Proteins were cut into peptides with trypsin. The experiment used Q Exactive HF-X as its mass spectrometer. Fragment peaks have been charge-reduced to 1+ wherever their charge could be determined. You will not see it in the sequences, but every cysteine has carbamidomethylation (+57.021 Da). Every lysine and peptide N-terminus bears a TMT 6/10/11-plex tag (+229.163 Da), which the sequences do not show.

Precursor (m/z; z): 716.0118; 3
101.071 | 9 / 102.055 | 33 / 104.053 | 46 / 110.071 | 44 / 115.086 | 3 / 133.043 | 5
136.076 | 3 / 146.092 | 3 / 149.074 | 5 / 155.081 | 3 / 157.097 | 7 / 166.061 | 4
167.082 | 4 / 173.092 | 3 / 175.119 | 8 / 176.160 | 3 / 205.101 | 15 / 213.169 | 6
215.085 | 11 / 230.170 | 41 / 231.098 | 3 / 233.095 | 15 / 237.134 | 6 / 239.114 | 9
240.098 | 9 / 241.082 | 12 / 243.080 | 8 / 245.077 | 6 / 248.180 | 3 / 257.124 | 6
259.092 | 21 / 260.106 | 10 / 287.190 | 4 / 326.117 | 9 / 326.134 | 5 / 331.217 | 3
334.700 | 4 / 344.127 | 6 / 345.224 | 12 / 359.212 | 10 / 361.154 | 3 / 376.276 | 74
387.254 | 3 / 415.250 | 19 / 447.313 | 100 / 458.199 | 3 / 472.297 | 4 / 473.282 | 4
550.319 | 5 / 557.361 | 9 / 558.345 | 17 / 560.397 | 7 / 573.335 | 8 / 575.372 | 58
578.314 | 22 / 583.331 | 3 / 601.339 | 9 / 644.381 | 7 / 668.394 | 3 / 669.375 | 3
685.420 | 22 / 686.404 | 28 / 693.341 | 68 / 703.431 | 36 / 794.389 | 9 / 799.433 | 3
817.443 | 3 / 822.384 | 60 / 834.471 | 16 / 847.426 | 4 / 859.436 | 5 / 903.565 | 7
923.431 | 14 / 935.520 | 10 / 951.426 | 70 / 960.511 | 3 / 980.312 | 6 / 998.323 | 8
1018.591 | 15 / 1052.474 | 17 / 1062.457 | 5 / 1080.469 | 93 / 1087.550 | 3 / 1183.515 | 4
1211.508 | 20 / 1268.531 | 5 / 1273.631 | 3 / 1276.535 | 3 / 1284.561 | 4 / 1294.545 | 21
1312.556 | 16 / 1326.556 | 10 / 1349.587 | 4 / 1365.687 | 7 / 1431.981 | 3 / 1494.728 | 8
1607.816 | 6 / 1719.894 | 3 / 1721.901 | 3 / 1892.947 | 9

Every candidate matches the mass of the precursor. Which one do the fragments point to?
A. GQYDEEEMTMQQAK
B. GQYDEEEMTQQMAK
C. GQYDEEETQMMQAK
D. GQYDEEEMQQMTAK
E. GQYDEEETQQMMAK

A fits best. b and y ions matched: 15 for A, 13 for B, 10 for C, 11 for D and 9 for E.

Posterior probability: 0.99
Fragment matches:
y2	447.313
b7	1080.469
y1	376.276
b6	951.426
b4	693.341
b5	822.384
y3	575.372
immonium M	104.053
cleaved tag	230.170
y4	703.431
immonium E	102.055
y4-17	686.404
y4-18	685.420
b3	578.314
b9-18	1294.545
int. EE	259.092
b8	1211.508
b2	415.250
a7	1052.474
y3-17	558.345
b9	1312.556
y5	834.471
int. MT-28	205.101
int. MT	233.095
a6	923.431
int. EE-18	241.082
int. MT-18	215.085
int. MQ	260.106
y6	935.520
immonium Q	101.071
y3-18	557.361
a5	794.389
int. QQ	257.124
int. DE	245.077
a3	550.319
b7-18	1062.457
a8	1183.515
b1	287.190
a9	1284.561
int. TMQ	361.154
immonium Y	136.076
int. EE-28	231.098
y5-17	817.443
a2	387.254